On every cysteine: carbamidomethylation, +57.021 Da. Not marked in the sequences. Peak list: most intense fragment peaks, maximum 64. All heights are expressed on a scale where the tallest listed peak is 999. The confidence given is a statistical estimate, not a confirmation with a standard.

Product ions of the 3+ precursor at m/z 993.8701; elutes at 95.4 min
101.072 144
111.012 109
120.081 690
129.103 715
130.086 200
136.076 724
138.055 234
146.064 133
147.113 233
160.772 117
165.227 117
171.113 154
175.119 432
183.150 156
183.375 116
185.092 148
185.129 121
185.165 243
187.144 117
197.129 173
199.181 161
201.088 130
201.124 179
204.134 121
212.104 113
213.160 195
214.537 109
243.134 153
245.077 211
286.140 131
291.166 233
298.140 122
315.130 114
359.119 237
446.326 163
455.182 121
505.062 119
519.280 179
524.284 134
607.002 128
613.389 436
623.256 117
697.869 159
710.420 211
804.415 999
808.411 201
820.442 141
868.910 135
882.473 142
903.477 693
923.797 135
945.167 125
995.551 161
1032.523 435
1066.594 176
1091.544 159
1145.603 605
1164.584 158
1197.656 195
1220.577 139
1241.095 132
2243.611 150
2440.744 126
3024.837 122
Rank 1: LVPGGLAQSTGLLAVNDEVLEVN(deam)GIEVSGK 0.90
Calculated mass: 2978.5812 Da
Protein: Partitioning defective 6 homolog beta (PARD6B, Q9BYG5)
Interpreted peaks:
101.072 144 imm. Q
111.012 109 unknown
120.081 690 unknown
129.103 715 y1-H2O
130.086 200 y1-NH3
136.076 724 unknown
138.055 234 unknown
146.064 133 unknown
147.113 233 y1
160.772 117 unknown
165.227 117 unknown
171.113 154 unknown
175.119 432 unknown
183.150 156 unknown
183.375 116 unknown
185.092 148 unknown
185.129 121 unknown
185.165 243 a2
187.144 117 unknown
197.129 173 unknown
199.181 161 unknown
201.088 130 unknown
201.124 179 unknown
204.134 121 y2
212.104 113 int(PGG)
213.160 195 b2
214.537 109 unknown
243.134 153 unknown
245.077 211 unknown
286.140 131 int(N(deam)GI)
291.166 233 y3
298.140 122 unknown
315.130 114 unknown
359.119 237 int(NDE)
446.326 163 unknown
455.182 121 unknown
505.062 119 unknown
519.280 179 y5
524.284 134 int(PGGLAQ)
607.002 128 unknown
613.389 436 unknown
623.256 117 unknown
697.869 159 unknown
710.420 211 unknown
804.415 999 y8
808.411 201 unknown
820.442 141 unknown
868.910 135 unknown
882.473 142 unknown
903.477 693 y9
923.797 135 unknown
945.167 125 unknown
995.551 161 unknown
1032.523 435 y10
1066.594 176 unknown
1091.544 159 unknown
1145.603 605 y11
1164.584 158 unknown
1197.656 195 unknown
1220.577 139 unknown
1241.095 132 unknown
2243.611 150 unknown
2440.744 126 unknown
3024.837 122 unknown

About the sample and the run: The origin of the sample is Homo sapiens. Sample conditions: material: kidney tissue; method: LC-MS/MS, Q Exactive HF. Digestion of the proteins employed trypsin. Fragmentation = HCD.